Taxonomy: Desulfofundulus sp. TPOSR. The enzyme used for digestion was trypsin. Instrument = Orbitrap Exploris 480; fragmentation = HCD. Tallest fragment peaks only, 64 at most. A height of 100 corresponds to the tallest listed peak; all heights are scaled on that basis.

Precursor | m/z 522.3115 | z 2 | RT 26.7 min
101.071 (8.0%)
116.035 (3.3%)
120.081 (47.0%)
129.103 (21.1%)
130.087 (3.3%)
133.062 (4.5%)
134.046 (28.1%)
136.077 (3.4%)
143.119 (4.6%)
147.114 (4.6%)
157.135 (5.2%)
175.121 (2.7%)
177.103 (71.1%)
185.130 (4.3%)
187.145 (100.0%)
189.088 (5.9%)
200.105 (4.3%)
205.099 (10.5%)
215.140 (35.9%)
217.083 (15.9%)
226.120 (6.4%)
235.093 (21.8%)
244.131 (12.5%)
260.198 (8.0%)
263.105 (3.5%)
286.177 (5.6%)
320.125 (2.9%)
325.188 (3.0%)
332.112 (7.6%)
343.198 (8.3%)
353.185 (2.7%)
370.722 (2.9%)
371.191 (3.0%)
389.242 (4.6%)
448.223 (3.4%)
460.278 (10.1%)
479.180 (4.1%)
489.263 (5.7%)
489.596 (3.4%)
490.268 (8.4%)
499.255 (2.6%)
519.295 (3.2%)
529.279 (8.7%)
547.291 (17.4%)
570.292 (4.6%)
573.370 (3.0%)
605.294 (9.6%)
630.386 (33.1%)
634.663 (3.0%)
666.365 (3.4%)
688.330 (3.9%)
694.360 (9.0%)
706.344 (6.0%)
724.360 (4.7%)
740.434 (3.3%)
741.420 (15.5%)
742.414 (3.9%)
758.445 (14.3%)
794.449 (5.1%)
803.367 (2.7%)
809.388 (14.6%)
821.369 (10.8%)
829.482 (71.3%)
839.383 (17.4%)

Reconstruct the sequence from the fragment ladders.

Neutral mass 1042.608 Da (precursor m/z 522.3115, 2+).

y-ion series, C-terminus onward, starting at 19.018 (water plus a proton):
y1 147.114: +128.096 = K
y2 260.198: +113.084 = L/I
y3 389.242: +129.044 = E
y4 460.278: +71.036 = A
y5 573.370: +113.092 = L/I
y6 630.386: +57.016 = G
y7 758.445: +128.059 = Q
y8 829.482: +71.037 = A
From the last y ion to the whole peptide (MH+): 214.13 = a gap consistent with L/I + T

b ladder as read from the N-terminus, with a proton (1.007) as the base:
b2 215.140: +214.133 = a gap consistent with L/I + T
b3 286.177: +71.037 = A

What the steps support is (214.133 Da)AQGLAELK; they leave the rest open. Each L may be isoleucine.

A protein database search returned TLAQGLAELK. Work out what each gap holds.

214.133 Da is TL, whose residues add up to 214.132.
Peptide mass: 1042.602 Da (calculated).

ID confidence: confident, 99%
Matched peaks:
imm(Q)	101.071
y1-H2O	129.103
y1-NH3	130.087
y1	147.114
internal LA-CO	157.135
internal LA	185.130
a2	187.145
internal AQ	200.105
b2	215.140
y2	260.198
b3	286.177
y7-H2O^2	370.722
y3	389.242
y4	460.278
y5	573.370
y6	630.386
y7-H2O	740.434
y7-NH3	741.420
y7	758.445
y8	829.482